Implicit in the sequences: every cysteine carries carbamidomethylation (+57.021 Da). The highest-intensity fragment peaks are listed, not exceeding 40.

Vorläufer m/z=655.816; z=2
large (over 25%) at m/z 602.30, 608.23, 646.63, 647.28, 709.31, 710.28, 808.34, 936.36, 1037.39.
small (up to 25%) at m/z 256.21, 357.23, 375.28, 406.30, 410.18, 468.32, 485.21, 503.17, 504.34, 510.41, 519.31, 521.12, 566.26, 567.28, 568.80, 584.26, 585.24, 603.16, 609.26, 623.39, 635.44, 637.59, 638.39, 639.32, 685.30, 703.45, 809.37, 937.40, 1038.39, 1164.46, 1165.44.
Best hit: SSVTQVTSDCVK
Estimated confidence: 99%
PTMs: only the fixed ones
Formula: C52H91N15O22S
Calculated mass: 1309.6184 Da
Backbone bonds with an ion: 9 of 11
Species: Magallana gigas
Neutral mass: 1309.617 Da
Annotated peaks: b3-H2O = 256.21, b4-H2O = 357.23, b4 = 375.28, y3 = 406.30, b5-H2O = 485.21, b5 = 503.17, y9-H2O 2+ = 510.41, y9 2+ = 519.31, y4 = 521.12, y10 2+ = 568.80, b6-H2O = 584.26, b6 = 602.30, b6 13C = 603.16, y5 = 608.23, y5 13C = 609.26, p-H2O 2+ = 646.63, b7-H2O = 685.30, b7 = 703.45, y6 = 709.31, y6 13C = 710.28, y7 = 808.34, y7 13C = 809.37, y8 = 936.36, y8 13C = 937.40, y9 = 1037.39, y9 13C = 1038.39, b11 = 1164.46, b11 13C = 1165.44

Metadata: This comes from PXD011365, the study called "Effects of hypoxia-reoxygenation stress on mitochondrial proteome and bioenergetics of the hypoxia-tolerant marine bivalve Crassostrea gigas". Sample origin: Magallana gigas. Sample details: material: gill mitochondria; extract: phosphoprotein-enriched mitochondrial proteins. The proteins had been digested by trypsin. The fragmentation method was CID. Fragment masses are of low resolution, good to about 0.5 m/z.